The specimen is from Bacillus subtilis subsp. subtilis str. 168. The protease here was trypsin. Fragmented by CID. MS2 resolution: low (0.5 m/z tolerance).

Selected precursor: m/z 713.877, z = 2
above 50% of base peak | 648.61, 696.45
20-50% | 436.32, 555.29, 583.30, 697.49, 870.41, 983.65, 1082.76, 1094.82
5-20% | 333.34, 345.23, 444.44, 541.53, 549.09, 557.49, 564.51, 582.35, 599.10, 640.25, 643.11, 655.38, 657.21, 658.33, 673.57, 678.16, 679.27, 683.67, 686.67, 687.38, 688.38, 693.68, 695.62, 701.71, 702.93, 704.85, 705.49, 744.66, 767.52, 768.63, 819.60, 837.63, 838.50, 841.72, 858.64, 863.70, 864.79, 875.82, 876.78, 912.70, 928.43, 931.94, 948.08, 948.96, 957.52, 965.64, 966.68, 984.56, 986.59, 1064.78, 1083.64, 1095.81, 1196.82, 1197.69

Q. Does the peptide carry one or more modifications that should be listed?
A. The answer is no.

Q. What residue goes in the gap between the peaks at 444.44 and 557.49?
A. The observed gap, 113.05, agrees with the residue mass of leucine or isoleucine (L/I), 113.08.

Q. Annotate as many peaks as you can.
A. 345.23 [y3], 444.44 [y4], 557.49 [y5], 819.60 [y7], 870.41 [b7], 983.65 [b8], 1082.76 [b9], 1196.82 [b10], 965.64 [b8-H2O], 1064.78 [b9-H2O], 984.56 [b8 isotope], 1083.64 [b9 isotope], 1197.69 [b10 isotope]

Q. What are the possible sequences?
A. TYELTDFIVNVL (0.99)

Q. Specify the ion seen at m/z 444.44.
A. m/z 444.44, ion y4, the last 4 residues (VNVL), charge 1+.

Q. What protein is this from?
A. Lactate utilization protein A (lutA, O07020), residues 107 to 118.

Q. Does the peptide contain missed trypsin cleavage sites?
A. Count: 0.